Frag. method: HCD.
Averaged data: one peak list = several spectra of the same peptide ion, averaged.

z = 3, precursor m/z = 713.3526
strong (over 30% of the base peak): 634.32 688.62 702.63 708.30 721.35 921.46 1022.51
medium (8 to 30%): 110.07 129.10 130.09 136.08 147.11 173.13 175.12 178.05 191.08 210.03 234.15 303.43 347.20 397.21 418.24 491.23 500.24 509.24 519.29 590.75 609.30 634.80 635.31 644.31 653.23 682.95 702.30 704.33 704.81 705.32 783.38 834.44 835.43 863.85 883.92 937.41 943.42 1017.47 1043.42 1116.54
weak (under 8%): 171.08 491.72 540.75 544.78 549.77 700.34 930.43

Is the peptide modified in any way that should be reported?
No modifications to list.

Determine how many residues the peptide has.
Its length is 21 residues.

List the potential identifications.
GSTQQRQGSSVTSLSDTAATR (confident)

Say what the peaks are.
175.12: y1+, 347.20: y3+, 418.24: y4+, 519.29: y5+, 634.32: y6+, 721.35: y7+, 921.46: y9+, 1022.51: y10+, 930.43: b9+, 1017.47: b10+, 509.24: b10++, 1116.54: b11+, 609.30: b12++, 704.33: y7-NH3+, 500.24: b10-H2O++, 549.77: b11-H2O++, 644.31: b13-NH3++, 635.31: y6+ 13C

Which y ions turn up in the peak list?
y1, y3, y4, y5, y6, y7, y9 and y10.

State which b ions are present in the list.
b9, b10, b11 and b12.

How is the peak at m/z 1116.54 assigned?
The m/z 1116.54 peak is b11+, meaning the first 11 residues (GSTQQRQGSSV), charge 1+.